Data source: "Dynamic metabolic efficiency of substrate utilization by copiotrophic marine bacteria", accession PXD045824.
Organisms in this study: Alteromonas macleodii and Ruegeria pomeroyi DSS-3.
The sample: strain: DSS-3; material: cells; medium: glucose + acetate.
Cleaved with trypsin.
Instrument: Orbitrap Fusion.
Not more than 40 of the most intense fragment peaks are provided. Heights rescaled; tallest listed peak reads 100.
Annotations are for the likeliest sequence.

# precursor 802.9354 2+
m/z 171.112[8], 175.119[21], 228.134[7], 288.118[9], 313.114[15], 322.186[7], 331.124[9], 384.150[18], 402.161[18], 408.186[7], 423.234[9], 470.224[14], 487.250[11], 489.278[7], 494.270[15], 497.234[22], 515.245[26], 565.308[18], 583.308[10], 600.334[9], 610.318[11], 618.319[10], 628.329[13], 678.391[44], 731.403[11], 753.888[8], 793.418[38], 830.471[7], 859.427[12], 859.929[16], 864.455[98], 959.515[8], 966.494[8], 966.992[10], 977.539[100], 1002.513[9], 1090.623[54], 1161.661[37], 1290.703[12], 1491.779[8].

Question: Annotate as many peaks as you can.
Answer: 175.119 y1 | 322.186 y2 | 423.234 y3 | 494.270 y4 | 565.308 y5 | 678.391 y6 | 793.418 y7 | 864.455 y8 | 977.539 y9 | 489.278 y9 2+ | 1090.623 y10 | 1161.661 y11 | 1290.703 y12 | 1491.779 y15 | 171.112 b2 | 228.134 b3 | 515.245 b6 | 628.329 b7 | 497.234 b6-H2O | 610.318 b7-H2O | 487.250 a6 | 600.334 a7 | 288.118 int SEA | 331.124 int GGSE

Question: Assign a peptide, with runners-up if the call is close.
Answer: IGGSEALLADLAATFR, 0.99